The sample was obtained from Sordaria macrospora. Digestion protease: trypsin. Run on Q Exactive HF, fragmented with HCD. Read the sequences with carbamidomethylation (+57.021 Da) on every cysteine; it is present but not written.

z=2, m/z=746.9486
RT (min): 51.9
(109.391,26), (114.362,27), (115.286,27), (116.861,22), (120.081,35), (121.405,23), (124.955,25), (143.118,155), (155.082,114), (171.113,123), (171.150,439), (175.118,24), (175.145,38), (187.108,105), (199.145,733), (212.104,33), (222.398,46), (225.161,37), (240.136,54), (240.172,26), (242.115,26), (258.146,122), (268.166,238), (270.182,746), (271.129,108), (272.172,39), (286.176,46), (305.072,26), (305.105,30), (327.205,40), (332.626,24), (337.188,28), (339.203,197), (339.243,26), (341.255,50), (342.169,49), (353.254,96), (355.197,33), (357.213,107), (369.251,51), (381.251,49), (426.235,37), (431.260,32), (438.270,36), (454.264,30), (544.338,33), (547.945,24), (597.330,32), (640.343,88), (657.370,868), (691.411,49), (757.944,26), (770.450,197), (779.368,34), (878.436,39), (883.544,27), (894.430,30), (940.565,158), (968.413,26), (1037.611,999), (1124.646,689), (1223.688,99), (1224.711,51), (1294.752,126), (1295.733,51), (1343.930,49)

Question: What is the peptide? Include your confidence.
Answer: VVAVSPGLIPGTGIGR
Confidence: 0.99

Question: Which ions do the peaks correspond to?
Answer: internal-VA-CO 143.118; internal-PG 155.082; internal-VA 171.113; a2 171.150; y1 175.118; internal-VS 187.108; b2 199.145; internal-AVS-H2O 240.136; internal-SPG 242.115; internal-AVS 258.146; internal-PGL 268.166; b3 270.182; a4 341.255; internal-AVSP 355.197; internal-VAVS 357.213; b4 369.251; internal-PGLI 381.251; internal-PGTGI 426.235; b5-H2O 438.270; y7-NH3 640.343; y7 657.370; y8 770.450; y9 883.544; y10 940.565; y11 1037.611; y12 1124.646; y14 1294.752

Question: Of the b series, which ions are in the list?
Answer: b2, b3 and b4.

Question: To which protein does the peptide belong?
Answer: Uncharacterized protein (SMACR_03255, A0A8S9A0D6), residues 219 to 234.

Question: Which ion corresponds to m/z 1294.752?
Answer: The peak at m/z 1294.752 comes from y14, that is, the last 14 residues (AVSPGLIPGTGIGR), charge 1+.